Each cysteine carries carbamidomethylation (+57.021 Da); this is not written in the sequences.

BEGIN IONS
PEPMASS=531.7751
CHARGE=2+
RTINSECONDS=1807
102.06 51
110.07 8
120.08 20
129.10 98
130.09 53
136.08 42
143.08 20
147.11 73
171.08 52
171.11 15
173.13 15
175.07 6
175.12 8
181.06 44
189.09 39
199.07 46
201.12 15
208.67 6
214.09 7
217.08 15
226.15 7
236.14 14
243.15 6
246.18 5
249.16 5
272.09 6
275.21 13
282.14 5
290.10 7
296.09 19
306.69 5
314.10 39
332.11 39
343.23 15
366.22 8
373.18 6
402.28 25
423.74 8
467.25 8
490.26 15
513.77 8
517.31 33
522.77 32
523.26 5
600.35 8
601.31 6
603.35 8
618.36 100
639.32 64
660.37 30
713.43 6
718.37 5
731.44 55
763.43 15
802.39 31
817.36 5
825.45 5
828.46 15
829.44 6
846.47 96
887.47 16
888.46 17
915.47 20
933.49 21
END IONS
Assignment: [Acetyl]-SSDLTDRVK
Estimated confidence: 90%
Theoretical neutral mass: 1061.5353 Da
Precursor error: +0.3 ppm
Share of listed intensity explained: 60%
Bonds covered: 8 of 8
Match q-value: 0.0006
Protein: Aquaporin-1 (AQP1, P29972)
Species: Homo sapiens
Precursor neutral mass: 1061.536 Da
Peaks accounted for:
m/z 102.06: a1
m/z 129.10: y1-H2O
m/z 130.09: y1-NH3
m/z 147.11: y1
m/z 189.09: a2
m/z 199.07: b2-H2O
m/z 217.08: b2
m/z 246.18: y2
m/z 314.10: b3-H2O
m/z 332.11: b3
m/z 366.22: y6²⁺
m/z 373.18: int TDR
m/z 402.28: y3
m/z 423.74: y7²⁺
m/z 467.25: y8²⁺
m/z 517.31: y4
m/z 522.77: prec-H2O²⁺
m/z 523.26: prec-NH3²⁺
m/z 600.35: y5-H2O
m/z 618.36: y5
m/z 713.43: y6-H2O
m/z 731.44: y6
m/z 817.36: b7
m/z 828.46: y7-H2O
m/z 829.44: y7-NH3
m/z 846.47: y7
m/z 933.49: y8

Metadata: The sample was obtained from Homo sapiens. Proteolysis: trypsin. What were the spectra measured on? Q Exactive HF.